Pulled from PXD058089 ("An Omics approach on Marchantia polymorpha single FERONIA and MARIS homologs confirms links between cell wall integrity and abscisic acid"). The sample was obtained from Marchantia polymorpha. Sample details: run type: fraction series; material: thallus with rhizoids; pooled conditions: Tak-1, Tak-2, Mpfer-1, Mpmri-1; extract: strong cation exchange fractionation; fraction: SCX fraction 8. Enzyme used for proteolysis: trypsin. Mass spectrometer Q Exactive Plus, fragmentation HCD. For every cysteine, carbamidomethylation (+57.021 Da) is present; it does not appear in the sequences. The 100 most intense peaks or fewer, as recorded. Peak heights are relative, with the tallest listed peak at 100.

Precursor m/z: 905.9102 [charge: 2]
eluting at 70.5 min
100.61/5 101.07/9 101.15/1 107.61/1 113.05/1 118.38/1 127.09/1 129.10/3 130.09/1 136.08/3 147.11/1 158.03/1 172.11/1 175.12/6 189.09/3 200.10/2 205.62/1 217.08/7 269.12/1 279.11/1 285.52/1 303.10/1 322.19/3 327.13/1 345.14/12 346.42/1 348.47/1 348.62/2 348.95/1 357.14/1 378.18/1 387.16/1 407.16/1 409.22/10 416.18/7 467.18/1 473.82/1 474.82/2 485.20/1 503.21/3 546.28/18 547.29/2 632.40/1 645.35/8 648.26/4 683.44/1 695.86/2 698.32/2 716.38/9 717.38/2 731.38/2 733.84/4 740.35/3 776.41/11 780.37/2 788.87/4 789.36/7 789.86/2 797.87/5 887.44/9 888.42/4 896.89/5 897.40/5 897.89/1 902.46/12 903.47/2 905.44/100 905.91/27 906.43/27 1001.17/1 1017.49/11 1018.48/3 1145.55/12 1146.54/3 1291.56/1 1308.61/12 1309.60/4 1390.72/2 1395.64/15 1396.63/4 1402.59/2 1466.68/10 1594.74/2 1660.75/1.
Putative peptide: SEQASYQDWAVHSFR, near certain, 99%
Modified residues: none; Chemical formula: C80H111N23O26; Calculated monoisotopic mass: 1809.8071 Da; Error: -0.7 ppm; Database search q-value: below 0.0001; Neutral mass: 1809.806 Da; Order not shown by the fragments: S1-E2
Assignments: imm. Q (101.07), imm. Y (136.08), int QA-CO (172.11), y(1) (175.12), a(2) (189.09), int QA (200.10), b(2) (217.08), y(2) (322.19), b(3)-H2O (327.13), b(3) (345.14), int YQD (407.16), y(3) (409.22), b(4) (416.18), b(5)-H2O (485.20), b(5) (503.21), y(4) (546.28), y(5) (645.35), b(6)-H2O (648.26), y(11)++ (698.32), y(6) (716.38), y(6) isotope (717.38), y(12)++ (733.84), y(13)-H2O++ (788.87), y(13)-NH3++ (789.36), y(13)++ (797.87), p-H2O++ (896.89), y(7) (902.46), y(7) isotope (903.47), p++ (905.91), y(8) (1017.49), y(9) (1145.55), y(9) isotope (1146.54), y(10) (1308.61), y(10) isotope (1309.60), y(11) (1395.64), y(11) isotope (1396.63), b(12) (1402.59), y(12) (1466.68), y(13) (1594.74)